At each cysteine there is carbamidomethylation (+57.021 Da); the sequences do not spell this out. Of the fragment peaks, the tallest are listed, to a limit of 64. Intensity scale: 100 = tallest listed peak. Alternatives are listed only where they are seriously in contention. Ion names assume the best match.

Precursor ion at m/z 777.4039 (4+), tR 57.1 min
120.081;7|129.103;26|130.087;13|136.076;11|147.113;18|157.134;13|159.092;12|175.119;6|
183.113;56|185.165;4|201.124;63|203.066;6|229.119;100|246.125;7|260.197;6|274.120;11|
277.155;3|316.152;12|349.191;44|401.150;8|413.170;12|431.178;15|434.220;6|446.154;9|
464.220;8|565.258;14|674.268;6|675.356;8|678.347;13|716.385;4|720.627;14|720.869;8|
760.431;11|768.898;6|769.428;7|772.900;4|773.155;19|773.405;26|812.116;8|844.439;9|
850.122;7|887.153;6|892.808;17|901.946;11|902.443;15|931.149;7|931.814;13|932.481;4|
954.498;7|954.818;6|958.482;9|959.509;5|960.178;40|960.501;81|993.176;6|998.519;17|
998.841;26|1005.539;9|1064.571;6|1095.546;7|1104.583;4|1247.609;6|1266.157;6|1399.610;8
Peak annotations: 147.113 (y1+); 349.191 (y3+); 464.220 (y4+); 850.122 (y22+++); 892.808 (y24+++); 931.149 (y25+++); 960.178 (y26+++); 998.519 (y27+++); 229.119 (b2+); 316.152 (b3+); 431.178 (b4+); 674.268 (b7+); 129.103 (y1-H2O+); 130.087 (y1-NH3+); 1266.157 (y22-NH3++); 413.170 (b4-H2O+); 201.124 (a2+); 772.900 (prec-H2O++++); 773.155 (prec-NH3++++); 203.066 (int DS); 120.081 (imm. F); 773.405 (prec-NH3++++ isotope)
Top hit: LDSDGADLLTKLLQFEGRNRISAEDAMK (90%)
Modifications: none | Calculated mass: 3105.5765 Da | Error: +3.2 ppm | Bond coverage: 9 of 27 | Protein match: Cyclin-dependent kinase 16 (CDK16, Q00536) | Position in protein: 415-442 | Taxon: Homo sapiens | Neutral mass: 3105.586 Da

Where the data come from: The origin of the sample is Homo sapiens. The proteins underwent trypsin digestion. Precursors were fragmented using HCD.